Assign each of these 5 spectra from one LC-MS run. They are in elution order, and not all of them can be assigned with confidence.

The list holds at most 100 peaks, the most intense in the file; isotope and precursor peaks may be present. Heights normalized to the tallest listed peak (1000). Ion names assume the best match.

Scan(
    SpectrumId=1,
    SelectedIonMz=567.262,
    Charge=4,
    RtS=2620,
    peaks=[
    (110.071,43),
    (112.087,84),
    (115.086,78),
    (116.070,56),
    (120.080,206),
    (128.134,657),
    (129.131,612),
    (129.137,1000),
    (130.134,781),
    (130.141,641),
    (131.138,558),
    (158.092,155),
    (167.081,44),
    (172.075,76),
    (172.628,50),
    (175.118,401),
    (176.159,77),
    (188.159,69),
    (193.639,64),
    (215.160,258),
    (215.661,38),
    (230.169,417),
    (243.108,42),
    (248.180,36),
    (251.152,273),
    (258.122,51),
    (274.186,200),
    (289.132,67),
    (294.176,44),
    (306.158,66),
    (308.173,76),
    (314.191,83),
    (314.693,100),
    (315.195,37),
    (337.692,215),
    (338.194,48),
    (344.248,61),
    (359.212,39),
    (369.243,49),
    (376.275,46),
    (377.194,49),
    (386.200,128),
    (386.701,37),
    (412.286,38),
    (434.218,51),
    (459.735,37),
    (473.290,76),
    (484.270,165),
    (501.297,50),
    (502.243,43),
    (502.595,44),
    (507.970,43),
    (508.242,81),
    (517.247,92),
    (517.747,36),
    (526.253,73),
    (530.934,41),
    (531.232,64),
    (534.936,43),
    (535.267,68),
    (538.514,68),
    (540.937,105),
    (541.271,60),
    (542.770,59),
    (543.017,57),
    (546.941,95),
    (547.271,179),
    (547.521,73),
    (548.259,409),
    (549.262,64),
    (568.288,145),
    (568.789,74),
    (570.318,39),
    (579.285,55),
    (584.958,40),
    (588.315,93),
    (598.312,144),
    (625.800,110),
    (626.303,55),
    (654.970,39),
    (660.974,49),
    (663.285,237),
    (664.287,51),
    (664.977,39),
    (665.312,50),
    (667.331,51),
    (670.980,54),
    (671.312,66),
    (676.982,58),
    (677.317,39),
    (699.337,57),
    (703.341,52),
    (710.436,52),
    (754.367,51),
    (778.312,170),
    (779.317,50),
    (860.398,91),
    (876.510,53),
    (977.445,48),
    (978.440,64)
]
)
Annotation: {"175.118": "y1 +R", "306.158": "y2 +M", "434.218": "y3 +Q", "548.259": "y4 +N", "663.285": "y5 +D", "778.312": "y6 +D", "625.800": "y8^2 +DK[+229.1629]", "699.337": "y9^2 +F", "193.639": "b1^2 +[+229.1629]-R", "501.297": "b2 +D", "251.152": "b2^2", "308.173": "b3^2 +N", "158.092": "y1-NH3", "289.132": "y2-NH3", "531.232": "y4-NH3", "484.270": "b2-NH3", "598.312": "b3-NH3", "386.200": "b5-H3PO4^2", "459.735": "b6-H3PO4^2", "517.247": "b7-H3PO4^2", "542.770": "parent-H3PO4^4", "588.315": "DK[+229.1629]D internal", "703.341": "DK[+229.1629]DD internal", "112.087": "imm R-NH3", "120.080": "imm F", "230.169": "tag ion", "128.134": "reporter", "129.131": "reporter", "129.137": "reporter", "130.134": "reporter", "130.141": "reporter", "131.138": "reporter", "386.701": "b5-H3PO4^2 13C", "517.747": "b7-H3PO4^2 13C", "543.017": "parent-H3PO4^4 13C", "549.262": "y4 13C", "626.303": "y8^2 13C", "664.287": "y5 13C", "779.317": "y6 13C"}
ID: [+229.1629]-RDNSS[+79.9663]FDK[+229.1629]DDNQMR
Conf.: likely
Not ruled out: [+229.1629]-RDNS[+79.9663]SFDK[+229.1629]DDNQMR, long shot
These differ only in where the modification sits.

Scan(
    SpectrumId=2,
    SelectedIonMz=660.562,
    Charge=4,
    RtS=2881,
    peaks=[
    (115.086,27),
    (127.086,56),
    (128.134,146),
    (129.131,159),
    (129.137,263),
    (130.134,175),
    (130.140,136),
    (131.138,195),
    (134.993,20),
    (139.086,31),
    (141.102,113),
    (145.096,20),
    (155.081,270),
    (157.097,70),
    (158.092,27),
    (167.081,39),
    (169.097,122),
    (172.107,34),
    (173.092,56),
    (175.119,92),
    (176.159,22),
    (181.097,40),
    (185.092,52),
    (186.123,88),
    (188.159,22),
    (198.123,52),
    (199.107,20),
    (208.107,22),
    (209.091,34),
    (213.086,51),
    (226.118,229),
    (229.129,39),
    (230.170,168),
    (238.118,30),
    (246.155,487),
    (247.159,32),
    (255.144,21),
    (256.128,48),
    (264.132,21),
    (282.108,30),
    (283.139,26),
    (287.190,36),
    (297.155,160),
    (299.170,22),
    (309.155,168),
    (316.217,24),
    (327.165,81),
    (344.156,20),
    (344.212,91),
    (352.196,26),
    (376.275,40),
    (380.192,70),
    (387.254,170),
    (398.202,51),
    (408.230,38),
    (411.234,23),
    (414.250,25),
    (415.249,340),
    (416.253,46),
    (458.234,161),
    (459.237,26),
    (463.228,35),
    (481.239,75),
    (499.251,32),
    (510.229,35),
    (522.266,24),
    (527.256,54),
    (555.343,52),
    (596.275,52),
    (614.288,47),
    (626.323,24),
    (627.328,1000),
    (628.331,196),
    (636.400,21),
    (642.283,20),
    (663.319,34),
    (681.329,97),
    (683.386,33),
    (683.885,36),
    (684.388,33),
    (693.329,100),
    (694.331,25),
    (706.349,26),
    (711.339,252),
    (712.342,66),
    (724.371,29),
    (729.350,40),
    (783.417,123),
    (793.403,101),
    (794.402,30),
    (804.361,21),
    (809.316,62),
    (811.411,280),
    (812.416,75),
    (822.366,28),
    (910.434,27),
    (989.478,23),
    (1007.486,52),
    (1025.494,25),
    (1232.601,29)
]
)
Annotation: {"175.119": "y1 +R", "246.155": "y2 +A", "181.097": "y3^2 +D", "458.234": "y4 +P", "809.316": "y7 +PSS[+79.9663]", "287.190": "b1 +[+229.1629]-G", "344.212": "b2 +G", "415.249": "b3 +A", "627.328": "b5 +PD", "811.411": "b7 +PS", "158.092": "y1-NH3", "229.129": "y2-NH3", "344.156": "y3-NH3", "527.256": "y5-H3PO4", "264.132": "y5-H3PO4^2", "614.288": "y6-H3PO4", "711.339": "y7-H3PO4", "910.434": "y9-H3PO4", "1007.486": "y10-H3PO4", "1232.601": "y13-H3PO4", "793.403": "b7-H2O", "316.217": "a2", "387.254": "a3", "783.417": "a7", "127.086": "PG-CO internal", "141.102": "AP-CO internal", "145.096": "AT-CO internal", "155.081": "PG internal", "157.097": "PS-CO internal", "167.081": "PS-H2O internal", "169.097": "AP internal", "173.092": "AT internal", "185.092": "PS internal", "198.123": "QP-CO internal", "199.107": "TP internal", "213.086": "PD internal", "226.118": "QP internal", "238.118": "TPG-H2O internal", "256.128": "TPG internal", "297.155": "PAQ internal", "327.165": "PGAT internal", "398.202": "PGATA internal", "481.239": "PAQPS internal", "499.251": "PGATAT internal", "522.266": "PGAPAQ internal", "230.170": "tag ion", "128.134": "reporter", "129.131": "reporter", "129.137": "reporter", "130.134": "reporter", "130.140": "reporter", "131.138": "reporter", "247.159": "y2 13C", "416.253": "b3 13C", "459.237": "y4 13C", "628.331": "b5 13C", "712.342": "y7-H3PO4 13C", "794.402": "b7-H2O 13C", "812.416": "b7 13C"}
ID: [+229.1629]-GGAPDPSPGATATPGAPAQPSS[+79.9663]PDAR
Conf.: near certain
Elemental formula: C105[13C]4H173N31[15N]O42P

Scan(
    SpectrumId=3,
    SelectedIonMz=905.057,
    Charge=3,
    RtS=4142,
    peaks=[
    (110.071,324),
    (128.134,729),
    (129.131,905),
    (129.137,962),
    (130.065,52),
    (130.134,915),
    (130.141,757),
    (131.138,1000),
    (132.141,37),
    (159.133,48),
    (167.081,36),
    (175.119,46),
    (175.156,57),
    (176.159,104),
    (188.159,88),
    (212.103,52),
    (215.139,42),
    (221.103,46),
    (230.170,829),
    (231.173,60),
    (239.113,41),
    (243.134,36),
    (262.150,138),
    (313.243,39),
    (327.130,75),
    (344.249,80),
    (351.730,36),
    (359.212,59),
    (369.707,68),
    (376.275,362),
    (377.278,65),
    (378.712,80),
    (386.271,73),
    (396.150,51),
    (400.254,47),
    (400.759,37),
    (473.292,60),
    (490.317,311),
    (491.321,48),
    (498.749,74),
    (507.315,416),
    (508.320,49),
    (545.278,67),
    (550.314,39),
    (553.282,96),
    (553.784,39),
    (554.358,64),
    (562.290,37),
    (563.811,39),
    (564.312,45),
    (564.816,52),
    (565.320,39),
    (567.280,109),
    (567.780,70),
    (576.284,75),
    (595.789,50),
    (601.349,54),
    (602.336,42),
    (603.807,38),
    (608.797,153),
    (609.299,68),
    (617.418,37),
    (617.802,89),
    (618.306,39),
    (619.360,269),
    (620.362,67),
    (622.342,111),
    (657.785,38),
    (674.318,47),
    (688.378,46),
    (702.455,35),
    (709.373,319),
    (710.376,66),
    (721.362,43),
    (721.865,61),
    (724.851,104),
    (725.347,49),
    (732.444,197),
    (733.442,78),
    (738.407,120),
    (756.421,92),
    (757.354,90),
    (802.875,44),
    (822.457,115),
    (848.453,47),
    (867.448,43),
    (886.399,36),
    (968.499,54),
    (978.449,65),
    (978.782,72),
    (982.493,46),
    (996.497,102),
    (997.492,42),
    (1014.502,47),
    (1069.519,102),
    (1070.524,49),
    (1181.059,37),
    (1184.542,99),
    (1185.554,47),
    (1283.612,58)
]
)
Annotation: {"376.275": "y1 +K[+229.1629]", "507.315": "y2 +M", "622.342": "y3 +D", "709.373": "y4 +S", "822.457": "y5 +I", "982.493": "y6 +C[+57.0215]", "1069.519": "y7 +S", "1184.542": "y8 +D", "1283.612": "y9 +V", "386.271": "b1 +[+229.1629]-R", "554.358": "b3-H2O", "721.362": "b4-H2O", "756.421": "b5-H3PO4", "378.712": "b5-H3PO4^2", "1014.502": "b7-H3PO4", "576.284": "b8-H3PO4^2", "396.150": "EEH internal", "110.071": "imm H", "230.170": "tag ion", "128.134": "reporter", "129.131": "reporter", "129.137": "reporter", "130.134": "reporter", "130.141": "reporter", "131.138": "reporter", "132.141": "reporter 13C", "231.173": "tag ion 13C", "377.278": "y1 13C", "508.320": "y2 13C", "710.376": "y4 13C", "1070.524": "y7 13C", "1185.554": "y8 13C"}
ID: [+229.1629]-RVSS[+79.9663]DEEHT[+79.9663]VDSC[+57.0215]ISDMK[+229.1629]
Conf.: toss-up
Not ruled out: [+229.1629]-RVS[+79.9663]SDEEHT[+79.9663]VDSC[+57.0215]ISDMK[+229.1629], toss-up
These differ only in where the modification sits.

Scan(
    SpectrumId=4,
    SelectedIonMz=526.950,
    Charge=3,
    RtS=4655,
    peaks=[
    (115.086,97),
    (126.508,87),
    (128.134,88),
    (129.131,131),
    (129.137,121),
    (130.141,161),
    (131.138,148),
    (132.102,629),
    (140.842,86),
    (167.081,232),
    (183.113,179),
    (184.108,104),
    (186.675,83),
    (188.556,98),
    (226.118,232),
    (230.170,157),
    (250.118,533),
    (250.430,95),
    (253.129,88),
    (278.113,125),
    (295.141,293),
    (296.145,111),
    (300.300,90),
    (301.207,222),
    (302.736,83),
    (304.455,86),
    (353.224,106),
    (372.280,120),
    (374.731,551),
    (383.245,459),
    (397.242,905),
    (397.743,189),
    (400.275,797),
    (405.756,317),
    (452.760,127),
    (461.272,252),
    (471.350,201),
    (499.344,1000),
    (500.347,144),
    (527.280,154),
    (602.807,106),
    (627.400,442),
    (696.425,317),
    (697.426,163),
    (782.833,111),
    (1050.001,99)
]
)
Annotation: {"132.102": "y1 +L", "301.207": "b1 +[+229.1629]-A", "400.275": "b2 +V", "499.344": "b3 +V", "627.400": "b4 +Q", "696.425": "b5-H3PO4", "372.280": "a2", "471.350": "a3", "230.170": "tag ion", "128.134": "reporter", "129.131": "reporter", "129.137": "reporter", "130.141": "reporter", "131.138": "reporter", "500.347": "b3 13C", "697.426": "b5-H3PO4 13C"}
ID: [+229.1629]-AVVQS[+79.9663]PQVTEVL
Conf.: near certain
Elemental formula: C64[13C]4H117N15[15N]O24P

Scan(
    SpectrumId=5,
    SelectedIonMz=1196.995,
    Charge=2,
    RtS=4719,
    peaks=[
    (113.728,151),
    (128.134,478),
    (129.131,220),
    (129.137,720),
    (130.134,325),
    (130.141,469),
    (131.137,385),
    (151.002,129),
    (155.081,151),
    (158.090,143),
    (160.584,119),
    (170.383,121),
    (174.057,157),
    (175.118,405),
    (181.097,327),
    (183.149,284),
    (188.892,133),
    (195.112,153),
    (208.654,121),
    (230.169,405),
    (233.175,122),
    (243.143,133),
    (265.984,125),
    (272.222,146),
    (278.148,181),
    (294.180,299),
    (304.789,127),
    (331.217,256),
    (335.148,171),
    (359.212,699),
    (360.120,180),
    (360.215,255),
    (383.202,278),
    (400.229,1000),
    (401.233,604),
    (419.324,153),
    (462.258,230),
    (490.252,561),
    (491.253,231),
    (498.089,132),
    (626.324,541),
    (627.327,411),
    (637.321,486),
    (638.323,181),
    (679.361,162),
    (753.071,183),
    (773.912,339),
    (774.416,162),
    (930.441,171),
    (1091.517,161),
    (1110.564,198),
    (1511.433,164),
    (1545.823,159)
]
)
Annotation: {"175.118": "y1 +R", "335.148": "y2 +C[+57.0215]", "359.212": "b1 +[+229.1629]-E", "490.252": "b2 +M", "637.321": "b3 +F", "158.090": "y1-NH3", "930.441": "y9-H3PO4", "331.217": "a1", "462.258": "a2", "230.169": "tag ion", "128.134": "reporter", "129.131": "reporter", "129.137": "reporter", "130.134": "reporter", "130.141": "reporter", "131.137": "reporter", "360.215": "b1 13C", "491.253": "b2 13C", "638.323": "b3 13C"}
ID: [+229.1629]-EMFPYEAST[+79.9663]PTGISAS[+79.9663]C[+57.0215]R
Conf.: long shot
Not ruled out: [+229.1629]-EMFPY[+79.9663]EASTPTGISAS[+79.9663]C[+57.0215]R, long shot; [+229.1629]-EMFPYEAST[+79.9663]PTGIS[+79.9663]ASC[+57.0215]R, long shot; [+229.1629]-EMFPYEAS[+79.9663]TPTGISAS[+79.9663]C[+57.0215]R, long shot
These differ only in where the modification sits.

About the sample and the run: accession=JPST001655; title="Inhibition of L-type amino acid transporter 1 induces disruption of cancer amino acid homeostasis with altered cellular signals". This one is from Homo sapiens. Experimental condition: material: biliary tract cancer cells; strain: KKU-055; time: 30 min; extract: Fe(III)-IMAC phosphopeptide enrichment. Proteolysis: trypsin. The experiment used Q Exactive as its mass spectrometer.